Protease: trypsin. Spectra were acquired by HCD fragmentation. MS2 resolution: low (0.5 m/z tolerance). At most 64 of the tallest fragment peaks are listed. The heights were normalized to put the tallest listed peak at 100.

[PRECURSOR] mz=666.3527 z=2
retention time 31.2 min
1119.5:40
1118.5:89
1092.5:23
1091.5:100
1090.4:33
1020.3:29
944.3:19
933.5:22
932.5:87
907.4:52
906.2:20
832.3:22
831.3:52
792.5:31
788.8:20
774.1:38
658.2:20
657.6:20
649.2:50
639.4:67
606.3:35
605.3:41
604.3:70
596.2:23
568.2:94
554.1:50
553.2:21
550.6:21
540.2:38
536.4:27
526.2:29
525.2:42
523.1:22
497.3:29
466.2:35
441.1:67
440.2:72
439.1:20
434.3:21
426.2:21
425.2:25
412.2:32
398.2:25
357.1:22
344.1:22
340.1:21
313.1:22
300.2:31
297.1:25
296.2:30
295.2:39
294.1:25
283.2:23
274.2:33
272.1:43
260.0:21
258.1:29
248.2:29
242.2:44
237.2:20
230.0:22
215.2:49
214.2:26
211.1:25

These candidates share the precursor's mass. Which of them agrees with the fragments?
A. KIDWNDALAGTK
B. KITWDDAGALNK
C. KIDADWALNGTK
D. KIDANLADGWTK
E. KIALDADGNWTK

Candidate E: KIALDADGNWTK. Matched fragment ions of the b and y series: 5 for A, 3 for B, 4 for C, 6 for D and 8 for E.

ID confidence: confident, 99%
Interpreted peaks: a2 = 214.2; y2-H2O = 230.0; b2 = 242.2; y2 = 248.2; b3-H2O = 295.2; b3 = 313.1; a4 = 398.2; y3 = 434.3; b5-H2O = 523.1; parent-H2O++ = 657.6; y8 = 906.2; y10 = 1090.4